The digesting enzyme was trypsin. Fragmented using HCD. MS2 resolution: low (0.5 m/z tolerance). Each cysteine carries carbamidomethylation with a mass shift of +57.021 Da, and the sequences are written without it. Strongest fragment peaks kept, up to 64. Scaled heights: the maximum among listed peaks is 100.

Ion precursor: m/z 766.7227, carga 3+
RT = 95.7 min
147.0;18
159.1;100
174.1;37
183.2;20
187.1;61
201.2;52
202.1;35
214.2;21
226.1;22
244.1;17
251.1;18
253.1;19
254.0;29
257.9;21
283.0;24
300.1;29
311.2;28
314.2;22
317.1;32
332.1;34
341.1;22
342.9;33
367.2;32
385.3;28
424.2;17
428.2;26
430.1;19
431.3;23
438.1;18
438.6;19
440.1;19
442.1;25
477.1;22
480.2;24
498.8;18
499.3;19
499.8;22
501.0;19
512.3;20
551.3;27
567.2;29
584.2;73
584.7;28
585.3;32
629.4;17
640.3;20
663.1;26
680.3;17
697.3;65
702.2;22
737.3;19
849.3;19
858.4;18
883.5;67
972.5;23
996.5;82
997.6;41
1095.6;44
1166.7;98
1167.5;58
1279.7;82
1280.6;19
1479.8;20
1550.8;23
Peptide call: DANSSSWATVLAVLWLHDNAK (0.99)
Modified residues: none
Elemental formula: C103H156N28O32
Calculated mass: 2297.1440 Da
Error: +1.0 ppm
Explained intensity: 52%
Precursor neutral mass: 2297.146 Da
Identified fragments: [(147.0, "y1"), (159.1, "imm(W)"), (187.1, "b2"), (283.0, "b3-H2O"), (314.2, "y3-H2O"), (332.1, "y3"), (430.1, "y4-NH3"), (498.8, "y8++"), (567.2, "b11++ or y5-NH3"), (584.2, "y5"), (640.3, "y11++"), (680.3, "y6-NH3"), (697.3, "y6"), (858.4, "b16++"), (883.5, "y7"), (996.5, "y8"), (997.6, "y8 13C"), (1095.6, "y9"), (1166.7, "y10"), (1167.5, "y10 13C"), (1279.7, "y11"), (1280.6, "y11 13C"), (1479.8, "y13"), (1550.8, "y14")]